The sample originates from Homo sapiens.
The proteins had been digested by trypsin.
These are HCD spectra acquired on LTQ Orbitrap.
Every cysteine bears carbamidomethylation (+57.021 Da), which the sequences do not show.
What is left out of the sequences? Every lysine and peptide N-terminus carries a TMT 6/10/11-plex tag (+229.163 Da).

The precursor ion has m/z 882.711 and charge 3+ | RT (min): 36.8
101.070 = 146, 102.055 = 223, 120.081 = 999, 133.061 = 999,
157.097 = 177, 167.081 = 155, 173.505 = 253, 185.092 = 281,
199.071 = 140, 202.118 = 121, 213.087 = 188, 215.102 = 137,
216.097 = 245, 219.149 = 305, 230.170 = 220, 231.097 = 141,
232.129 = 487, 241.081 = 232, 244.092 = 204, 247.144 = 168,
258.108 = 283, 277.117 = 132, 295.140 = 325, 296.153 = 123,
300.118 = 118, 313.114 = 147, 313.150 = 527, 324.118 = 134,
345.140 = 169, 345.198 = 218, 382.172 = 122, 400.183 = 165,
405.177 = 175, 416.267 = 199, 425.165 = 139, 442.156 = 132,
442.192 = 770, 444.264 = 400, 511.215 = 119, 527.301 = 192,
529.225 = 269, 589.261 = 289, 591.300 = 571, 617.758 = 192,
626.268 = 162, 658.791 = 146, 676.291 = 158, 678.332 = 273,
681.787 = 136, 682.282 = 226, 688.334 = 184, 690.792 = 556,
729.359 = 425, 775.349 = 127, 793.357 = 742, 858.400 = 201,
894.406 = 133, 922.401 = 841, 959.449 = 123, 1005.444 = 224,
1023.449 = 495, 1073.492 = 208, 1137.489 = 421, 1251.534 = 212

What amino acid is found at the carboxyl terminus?
That is asparagine (N).

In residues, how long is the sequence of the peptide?
21 residues in total.

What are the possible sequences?
DVM[Oxidation]SDETNNEETESPSQEFVN (confident)

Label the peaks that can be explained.
133.061: y1, 232.129: y2, 345.198: b1, 444.264: b2, 591.300: b3, 678.332: b4, 793.357: b5, 922.401: b6, 1023.449: b7, 1137.489: b8, 1251.534: b9, 215.102: y2-17, 527.301: b3-64, 729.359: b5-64, 775.349: b5-18, 858.400: b6-64, 959.449: b7-64, 1005.444: b7-18, 1073.492: b8-64, 416.267: a2, 894.406: a6, 157.097: SP-28 internal, 167.081: SP-18 internal, 185.092: SP internal, 213.087: ET-18 internal, 216.097: TN internal, 219.149: FV-28 internal, 231.097: ET internal, 244.092: NE internal, 247.144: FV internal, 258.108: QE internal, 277.117: EF internal, 295.140: PSQ-18 internal, 313.150: PSQ internal, 345.140: ETN internal, 400.183: SPSQ internal, 405.177: QEF internal, 442.192: PSQE internal, 589.261: PSQEF internal, 688.334: PSQEFV internal, 101.070: immonium Q, 102.055: immonium E, 120.081: immonium F, 230.170: cleaved tag

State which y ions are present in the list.
y1 and y2.